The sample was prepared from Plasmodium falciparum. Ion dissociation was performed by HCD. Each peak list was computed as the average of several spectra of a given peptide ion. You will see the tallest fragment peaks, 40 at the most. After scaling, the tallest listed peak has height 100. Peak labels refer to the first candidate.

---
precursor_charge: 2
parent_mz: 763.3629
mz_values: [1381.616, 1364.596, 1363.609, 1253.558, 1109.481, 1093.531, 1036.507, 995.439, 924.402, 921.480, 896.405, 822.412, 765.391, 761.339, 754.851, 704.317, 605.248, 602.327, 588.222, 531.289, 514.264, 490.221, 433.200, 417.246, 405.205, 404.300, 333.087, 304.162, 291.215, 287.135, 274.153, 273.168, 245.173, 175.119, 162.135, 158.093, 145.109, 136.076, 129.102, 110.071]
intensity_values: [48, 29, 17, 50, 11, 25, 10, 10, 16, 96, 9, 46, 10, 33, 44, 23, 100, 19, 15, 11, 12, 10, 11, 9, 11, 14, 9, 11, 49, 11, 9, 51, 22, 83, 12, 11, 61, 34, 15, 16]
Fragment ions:
605.248 → b4
921.480 → y8
175.119 → y1
145.109 → cleaved tag
273.168 → b1
1253.558 → y11
822.412 → y7
754.851 → precursor-17^2
136.076 → imm(Y)
761.339 → b6
1093.531 → y10
704.317 → b5
245.173 → a1
602.327 → y5
924.402 → b7
588.222 → b4-17
514.264 → y4-17
531.289 → y4
433.200 → b2
1109.481 → b9
158.093 → y1-17
287.135 → y2-17
405.205 → a2
304.162 → y2
765.391 → y6
490.221 → b3
995.439 → b8
1036.507 → y9
333.087 → int. C[Carbamidomethyl]GD
417.246 → y3
896.405 → a7
Peptide call: [iTRAQ4plex]-QC[Carbamidomethyl]GDVGYANIER
Chance of being right: 0.99
PTMs: an iTRAQ 4-plex tag on the N-terminus and carbamidomethylation on C2
Formula: C60[13C]3H100N19[15N]O22S
Monoisotopic mass: 1524.7113 Da
Intensity explained: 81%
Bond coverage: 11 of 11
Residues the ladder does not order: none